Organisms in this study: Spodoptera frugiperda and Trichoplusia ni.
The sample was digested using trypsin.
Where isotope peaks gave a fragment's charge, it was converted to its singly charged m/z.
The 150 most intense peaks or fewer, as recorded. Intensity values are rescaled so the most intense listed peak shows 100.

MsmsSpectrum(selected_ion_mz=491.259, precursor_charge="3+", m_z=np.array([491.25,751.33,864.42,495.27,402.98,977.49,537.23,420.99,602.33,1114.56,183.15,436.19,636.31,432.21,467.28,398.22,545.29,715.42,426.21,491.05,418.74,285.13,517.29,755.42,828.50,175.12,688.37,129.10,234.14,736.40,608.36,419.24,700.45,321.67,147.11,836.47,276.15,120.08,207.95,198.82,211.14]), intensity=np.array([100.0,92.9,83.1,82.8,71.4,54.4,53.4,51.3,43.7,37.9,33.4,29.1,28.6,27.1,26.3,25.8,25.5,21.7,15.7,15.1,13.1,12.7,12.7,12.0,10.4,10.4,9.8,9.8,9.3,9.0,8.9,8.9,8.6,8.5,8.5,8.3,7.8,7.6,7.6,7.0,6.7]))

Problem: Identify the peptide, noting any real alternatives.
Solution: PLFHILDVTC(+57.02)EK (99%)

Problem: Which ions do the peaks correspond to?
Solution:
ion	m/z
F immonium	120.08
y1-H2O	129.10
y1	147.11
a2	183.15
b2	211.14
y2	276.15
internal FH	285.13
internal LFH	398.22
b7++	418.74
y3	436.19
a4	467.28
b4	495.27
y4	537.23
b5	608.36
y5	636.31
y6	751.33
b7	836.47
y7	864.42
y8	977.49
y9	1114.56

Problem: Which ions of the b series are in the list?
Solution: b2, b4, b5 and b7.

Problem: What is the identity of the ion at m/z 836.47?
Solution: m/z 836.47 is assigned as b7, that is, the first 7 residues (PLFHILD), charge 1+.

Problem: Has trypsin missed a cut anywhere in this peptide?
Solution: No, none.

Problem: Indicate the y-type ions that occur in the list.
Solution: y1, y2, y3, y4, y5, y6, y7, y8 and y9.